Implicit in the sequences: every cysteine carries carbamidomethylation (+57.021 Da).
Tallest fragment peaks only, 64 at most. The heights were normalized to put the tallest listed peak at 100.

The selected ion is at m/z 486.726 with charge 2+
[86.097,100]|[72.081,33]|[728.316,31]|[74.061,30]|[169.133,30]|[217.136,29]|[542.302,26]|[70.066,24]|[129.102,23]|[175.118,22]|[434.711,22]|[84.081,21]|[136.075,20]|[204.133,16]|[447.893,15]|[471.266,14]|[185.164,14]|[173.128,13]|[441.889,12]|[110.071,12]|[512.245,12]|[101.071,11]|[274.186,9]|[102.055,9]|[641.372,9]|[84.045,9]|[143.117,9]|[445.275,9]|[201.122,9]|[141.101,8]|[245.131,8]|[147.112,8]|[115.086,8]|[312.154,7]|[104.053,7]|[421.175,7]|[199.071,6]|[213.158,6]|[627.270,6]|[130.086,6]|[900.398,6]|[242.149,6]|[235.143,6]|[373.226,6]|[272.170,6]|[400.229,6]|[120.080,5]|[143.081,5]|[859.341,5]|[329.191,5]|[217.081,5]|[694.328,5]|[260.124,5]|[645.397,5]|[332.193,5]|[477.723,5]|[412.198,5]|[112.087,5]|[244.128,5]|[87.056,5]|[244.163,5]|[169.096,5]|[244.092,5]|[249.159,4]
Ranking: {"LMTDSYSR": "95%"}
Modifications: none
Formula: C40H65N11O15S
Calculated monoisotopic mass: 971.4382 Da
Explained intensity: 36%
Measured neutral mass: 971.437 Da
Residues the ladder does not order: L1-M2, S5-S7
Identified fragments: 175.12 y1; 512.25 y4; 627.27 y5; 728.32 y6; 245.13 b2; 421.18 y7-H2O²⁺; 217.14 a2; 477.72 precursor-H2O²⁺; 74.06 imm. T; 86.10 imm. L/I; 104.05 imm. M; 112.09 imm. R-NH3; 136.08 imm. Y

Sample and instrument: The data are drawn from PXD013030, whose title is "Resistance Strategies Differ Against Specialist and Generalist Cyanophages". Recorded for this sample: organism: Synechococcus; treatment: cyanophage infection. The enzyme used for digestion was trypsin. MS2 spectra: HCD, acquired on Q Exactive.